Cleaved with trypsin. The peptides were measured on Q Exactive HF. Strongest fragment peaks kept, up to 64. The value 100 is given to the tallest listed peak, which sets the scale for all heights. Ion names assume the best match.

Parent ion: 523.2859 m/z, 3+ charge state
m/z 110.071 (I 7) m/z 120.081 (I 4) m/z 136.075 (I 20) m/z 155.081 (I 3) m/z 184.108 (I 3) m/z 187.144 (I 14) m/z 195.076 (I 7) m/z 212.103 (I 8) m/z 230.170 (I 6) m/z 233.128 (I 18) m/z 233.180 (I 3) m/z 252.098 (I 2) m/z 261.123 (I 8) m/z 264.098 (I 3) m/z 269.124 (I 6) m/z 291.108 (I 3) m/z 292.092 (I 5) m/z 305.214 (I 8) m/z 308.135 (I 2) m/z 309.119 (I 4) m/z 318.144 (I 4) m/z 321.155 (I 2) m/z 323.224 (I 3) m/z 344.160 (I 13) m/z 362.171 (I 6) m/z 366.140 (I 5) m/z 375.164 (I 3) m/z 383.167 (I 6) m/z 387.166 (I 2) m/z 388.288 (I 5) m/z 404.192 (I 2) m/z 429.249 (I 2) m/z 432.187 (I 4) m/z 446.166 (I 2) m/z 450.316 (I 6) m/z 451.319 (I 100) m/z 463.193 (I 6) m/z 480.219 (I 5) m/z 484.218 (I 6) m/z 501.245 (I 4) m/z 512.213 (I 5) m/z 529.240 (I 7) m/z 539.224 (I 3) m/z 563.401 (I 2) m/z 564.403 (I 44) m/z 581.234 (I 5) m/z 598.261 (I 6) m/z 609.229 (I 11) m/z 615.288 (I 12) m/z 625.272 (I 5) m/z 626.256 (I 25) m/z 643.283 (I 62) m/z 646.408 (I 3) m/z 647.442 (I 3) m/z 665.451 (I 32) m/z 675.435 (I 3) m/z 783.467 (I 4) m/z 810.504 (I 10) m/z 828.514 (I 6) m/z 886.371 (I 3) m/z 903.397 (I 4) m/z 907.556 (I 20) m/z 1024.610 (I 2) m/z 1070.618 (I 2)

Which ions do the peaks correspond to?
451.319 [y1], 564.403 [y2], 665.451 [y3], 828.514 [y4], 212.103 [b2], 383.167 [b4], 480.219 [b5], 643.283 [b6], 903.397 [b8], 647.442 [y3-H2O], 810.504 [y4-H2O], 907.556 [y5-H2O], 1070.618 [y6-H2O], 195.076 [b2-NH3], 308.135 [b3-H2O], 309.119 [b3-NH3], 366.140 [b4-NH3], 463.193 [b5-NH3], 625.272 [b6-H2O], 626.256 [b6-NH3], 886.371 [b8-NH3], 184.108 [a2], 615.288 [a6], 155.081 [GP internal], 233.128 [PY-CO internal], 261.123 [PY internal], 269.124 [PNG internal], 318.144 [GPY internal], 344.160 [PYT-H2O internal], 362.171 [PYT internal], 432.187 [NGPY internal], 529.240 [PNGPY internal], 136.075 [imm. Y], 305.214 [tag ion]

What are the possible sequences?
NPNGPYPYTLK[+304.2071]
Assignment confidence: 99%